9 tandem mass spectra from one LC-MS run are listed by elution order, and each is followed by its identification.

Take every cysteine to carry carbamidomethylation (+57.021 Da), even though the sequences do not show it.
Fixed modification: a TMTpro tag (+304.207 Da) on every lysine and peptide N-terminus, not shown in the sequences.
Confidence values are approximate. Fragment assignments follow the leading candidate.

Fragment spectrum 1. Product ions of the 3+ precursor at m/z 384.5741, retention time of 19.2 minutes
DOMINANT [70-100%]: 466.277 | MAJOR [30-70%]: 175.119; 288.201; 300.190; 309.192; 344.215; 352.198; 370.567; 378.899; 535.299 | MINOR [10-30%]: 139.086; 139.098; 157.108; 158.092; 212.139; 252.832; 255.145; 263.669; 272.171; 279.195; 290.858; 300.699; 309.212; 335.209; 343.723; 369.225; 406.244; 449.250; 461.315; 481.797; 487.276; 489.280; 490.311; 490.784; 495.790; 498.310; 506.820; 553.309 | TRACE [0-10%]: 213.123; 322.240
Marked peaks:
ion	m/z
y1-H2O	157.108
y1-NH3	158.092
y1	175.119
y2-NH3	255.145
y2	272.171
b2-NH3²⁺	300.699
b2²⁺	309.212
b3-NH3²⁺	335.209
b3²⁺	343.723
y3-NH3	352.198
y3	369.225
p-NH3³⁺	378.899
y4-NH3	449.250
b1	461.315
y4	466.277
y5	535.299
Assignment: RRS[Dehydrated]PPPR
Confidence: high
Error: -0.3 ppm
Matched intensity: 50%
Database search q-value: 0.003
Stretches of unproven order: none

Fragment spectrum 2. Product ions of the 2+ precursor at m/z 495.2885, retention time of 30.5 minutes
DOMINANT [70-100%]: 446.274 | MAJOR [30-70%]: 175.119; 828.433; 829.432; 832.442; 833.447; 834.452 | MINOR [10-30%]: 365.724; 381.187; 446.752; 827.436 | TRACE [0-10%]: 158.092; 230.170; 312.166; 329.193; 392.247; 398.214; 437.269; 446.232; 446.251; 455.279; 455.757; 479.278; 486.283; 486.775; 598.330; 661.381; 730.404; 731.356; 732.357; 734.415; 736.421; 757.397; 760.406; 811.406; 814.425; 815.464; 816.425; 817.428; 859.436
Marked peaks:
ion	m/z
y1-NH3	158.092
y1	175.119
y3-NH3	312.166
y3	329.193
y4-NH3	381.187
b1	392.247
y4	398.214
b2	479.278
p-H2O²⁺	486.283
p-NH3²⁺	486.775
y6	598.330
b4	661.381
b6	815.464
Assignment: SSLS[Dehydrated]PGR
Confidence: high
Error: -0.2 ppm
Matched intensity: 18%
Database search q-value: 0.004
Stretches of unproven order: P5-G6

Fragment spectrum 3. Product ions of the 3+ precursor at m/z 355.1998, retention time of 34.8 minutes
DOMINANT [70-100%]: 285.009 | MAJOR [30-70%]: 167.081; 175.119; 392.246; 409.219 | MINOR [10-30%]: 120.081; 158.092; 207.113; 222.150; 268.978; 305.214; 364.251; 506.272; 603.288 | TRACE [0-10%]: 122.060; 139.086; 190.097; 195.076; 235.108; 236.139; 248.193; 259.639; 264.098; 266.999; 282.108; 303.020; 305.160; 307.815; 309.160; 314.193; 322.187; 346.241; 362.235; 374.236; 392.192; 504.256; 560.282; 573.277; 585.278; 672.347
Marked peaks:
ion	m/z
imm F	120.081
y1-NH3	158.092
y1	175.119
y2-NH3	305.160
tag ion	305.214
y2	322.187
a1	364.251
y3-NH3	392.192
b1	392.246
y3	409.219
y4	506.272
y6	672.347
Assignment: SPS[Dehydrated]PSFR
Confidence: high
Error: -0.7 ppm
Matched intensity: 42%
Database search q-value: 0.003
Stretches of unproven order: P2-S3

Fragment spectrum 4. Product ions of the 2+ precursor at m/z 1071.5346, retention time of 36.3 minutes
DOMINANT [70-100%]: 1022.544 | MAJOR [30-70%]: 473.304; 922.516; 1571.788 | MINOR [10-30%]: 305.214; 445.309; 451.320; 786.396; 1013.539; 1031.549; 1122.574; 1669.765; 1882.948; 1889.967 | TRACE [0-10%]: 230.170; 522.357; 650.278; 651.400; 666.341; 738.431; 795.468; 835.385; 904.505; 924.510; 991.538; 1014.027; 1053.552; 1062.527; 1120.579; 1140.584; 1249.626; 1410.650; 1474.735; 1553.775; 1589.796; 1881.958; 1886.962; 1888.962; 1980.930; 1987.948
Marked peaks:
ion	m/z
tag ion	305.214
a2	445.309
y1	451.320
b2	473.304
y2	522.357
y3	651.400
y4	738.431
y12-H3PO4²⁺	786.396
b5	795.468
y12²⁺	835.385
y6-H2O	904.505
y6	922.516
b6	924.510
y7-H3PO4	991.538
p-H3PO4²⁺	1022.544
b7	1053.552
p-H2O²⁺	1062.527
y8-H3PO4	1120.579
b8-H3PO4	1122.574
y9-H3PO4	1249.626
y11-H3PO4	1474.735
y12-H3PO4	1571.788
y12	1669.765
Assignment: PAPPQEES[Phospho]PSSEAK
Confidence: high
Other contenders: PAPPQEESPS[Phospho]SEAK (very low)
Same sequence; the site is what is uncertain.
Error: +0.4 ppm
Matched intensity: 78%
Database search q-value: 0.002
Stretches of unproven order: P1-A2, P3-Q5, P9-S10

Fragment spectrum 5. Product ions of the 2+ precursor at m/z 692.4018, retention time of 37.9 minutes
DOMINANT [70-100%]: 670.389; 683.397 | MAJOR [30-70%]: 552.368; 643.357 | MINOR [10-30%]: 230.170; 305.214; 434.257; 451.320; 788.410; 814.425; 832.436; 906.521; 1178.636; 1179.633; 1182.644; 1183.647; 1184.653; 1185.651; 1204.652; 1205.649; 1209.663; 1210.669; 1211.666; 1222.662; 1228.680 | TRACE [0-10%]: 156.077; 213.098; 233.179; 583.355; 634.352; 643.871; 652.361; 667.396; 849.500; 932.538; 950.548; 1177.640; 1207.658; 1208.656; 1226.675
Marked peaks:
ion	m/z
tag ion	305.214
b1	434.257
y1	451.320
y2	552.368
y3	667.396
p-H2O²⁺	683.397
b5-H2O	814.425
b5	832.436
y5	849.500
y6-H2O	932.538
y6	950.548
Assignment: ETS[Dehydrated]LDTK
Confidence: high
Error: -0.9 ppm
Matched intensity: 34%
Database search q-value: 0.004
Stretches of unproven order: S3-L4

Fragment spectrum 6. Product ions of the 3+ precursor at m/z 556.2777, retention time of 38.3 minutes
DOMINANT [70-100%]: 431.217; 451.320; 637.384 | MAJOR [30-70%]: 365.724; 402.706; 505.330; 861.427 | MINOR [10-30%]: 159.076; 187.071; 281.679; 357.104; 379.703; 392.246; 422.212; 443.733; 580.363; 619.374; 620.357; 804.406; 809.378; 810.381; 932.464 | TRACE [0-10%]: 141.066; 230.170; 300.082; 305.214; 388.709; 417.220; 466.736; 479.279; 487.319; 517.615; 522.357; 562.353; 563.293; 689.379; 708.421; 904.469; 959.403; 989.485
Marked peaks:
ion	m/z
int. GE-CO	159.076
int. GE	187.071
y2-H2O²⁺	281.679
tag ion	305.214
b1	392.246
y1	451.320
b2-H2O	487.319
b2	505.330
y2-H2O	562.353
y2	580.363
y3-H2O	619.374
b3	620.357
y3	637.384
b4-H3PO4	689.379
y4	708.421
b5-H3PO4	804.406
b6-H3PO4	861.427
b7-H3PO4	932.464
b6	959.403
b8-H3PO4	989.485
Assignment: SLDS[Phospho]N[Deamidated]GAGEK
Confidence: high
Error: +0.3 ppm
Matched intensity: 62%
Stretches of unproven order: S4-G6

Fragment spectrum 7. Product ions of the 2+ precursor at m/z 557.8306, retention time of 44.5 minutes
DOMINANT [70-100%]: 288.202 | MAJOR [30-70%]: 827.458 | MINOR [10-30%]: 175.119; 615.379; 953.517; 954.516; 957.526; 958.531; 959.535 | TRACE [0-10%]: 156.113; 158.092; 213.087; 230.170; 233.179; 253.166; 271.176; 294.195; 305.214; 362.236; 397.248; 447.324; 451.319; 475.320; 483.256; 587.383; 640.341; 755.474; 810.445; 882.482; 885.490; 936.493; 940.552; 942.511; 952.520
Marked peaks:
ion	m/z
y1-NH3	158.092
y1	175.119
int. PD	213.087
y2-NH3	271.176
y2	288.202
tag ion	305.214
b1	362.236
a2	447.324
b2	475.320
y4-NH3	483.256
a4	587.383
b4	615.379
y6	640.341
b6	827.458
Assignment: GLS[Dehydrated]APDLR
Confidence: high
Error: -0.0 ppm
Matched intensity: 67%
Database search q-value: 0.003
Stretches of unproven order: S3-A4, P5-D6

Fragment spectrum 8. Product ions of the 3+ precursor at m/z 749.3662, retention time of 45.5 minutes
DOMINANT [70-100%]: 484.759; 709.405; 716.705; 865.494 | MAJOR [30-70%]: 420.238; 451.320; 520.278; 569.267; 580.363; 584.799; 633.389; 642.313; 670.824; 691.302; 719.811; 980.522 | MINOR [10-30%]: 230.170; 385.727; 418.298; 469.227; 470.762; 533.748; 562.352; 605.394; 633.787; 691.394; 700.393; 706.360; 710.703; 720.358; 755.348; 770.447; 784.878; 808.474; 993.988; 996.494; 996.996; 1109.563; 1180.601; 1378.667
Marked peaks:
ion	m/z
b5²⁺	385.727
b1	418.298
b6-H3PO4²⁺	420.238
y1	451.320
b6²⁺	469.227
b7-H3PO4²⁺	484.759
b8-H3PO4²⁺	520.278
b7²⁺	533.748
b3	562.352
b8²⁺	569.267
y2	580.363
b9-H3PO4²⁺	584.799
a4	605.394
b4	633.389
b9²⁺	633.787
b10-H3PO4²⁺	642.313
b11-H3PO4²⁺	670.824
b10²⁺	691.302
y3-H2O	691.394
y3	709.405
p-H3PO4³⁺	716.705
b11²⁺	719.811
b12-H3PO4²⁺	720.358
b5	770.447
b13-H3PO4²⁺	784.878
y4	808.474
y5	865.494
y6	980.522
y7	1109.563
y8	1180.601
y10-H3PO4	1378.667
Assignment: LGSAHS[Phospho]EAEN[Deamidated]GVEEK
Confidence: high
Error: +0.3 ppm
Matched intensity: 89%
Stretches of unproven order: G2-S3

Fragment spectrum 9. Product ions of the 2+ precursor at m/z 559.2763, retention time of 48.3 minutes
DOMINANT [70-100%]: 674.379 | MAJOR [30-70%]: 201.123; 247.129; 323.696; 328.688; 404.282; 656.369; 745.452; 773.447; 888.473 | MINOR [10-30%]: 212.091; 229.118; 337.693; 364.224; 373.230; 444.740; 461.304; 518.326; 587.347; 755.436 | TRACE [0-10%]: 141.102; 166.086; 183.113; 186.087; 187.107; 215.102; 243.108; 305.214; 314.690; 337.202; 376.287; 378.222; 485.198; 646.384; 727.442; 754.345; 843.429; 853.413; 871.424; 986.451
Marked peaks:
ion	m/z
int. SV	187.107
int. VD	215.102
y2-H2O	229.118
y2	247.129
tag ion	305.214
a1	376.287
b1	404.282
b2	461.304
b3	518.326
b4-H3PO4	587.347
b5-H3PO4	674.379
b5-H2O	754.345
b6-H3PO4	773.447
a6	843.429
b6-H2O	853.413
b6	871.424
b7-H3PO4	888.473
b7	986.451
Assignment: VGGS[Phospho]SVDL
Confidence: high
Other contenders: VGGSS[Phospho]VDL (very low)
Same sequence; the site is what is uncertain.
Error: -0.7 ppm
Matched intensity: 54%
Stretches of unproven order: S4-V6

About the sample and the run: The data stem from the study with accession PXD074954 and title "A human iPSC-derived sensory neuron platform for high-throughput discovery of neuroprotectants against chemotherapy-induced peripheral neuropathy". The sample was taken from Homo sapiens. SDS lysis, reduction/alkylation, methanol/chloroform precipitation, Lys-C/trypsin digestion, Fe-NTA phosphopeptide enrichment, TMTpro 18plex labelling, high-pH reversed-phase fractionation into 24 fractions, LC-MS/MS on Orbitrap Ascend. Experimental condition: run type: fraction series; extract: Fe-NTA phosphopeptide enrichment; fraction: 11. Proteolysis was carried out with trypsin. The fragmentation method was HCD, and the measurements were made on Orbitrap Ascend.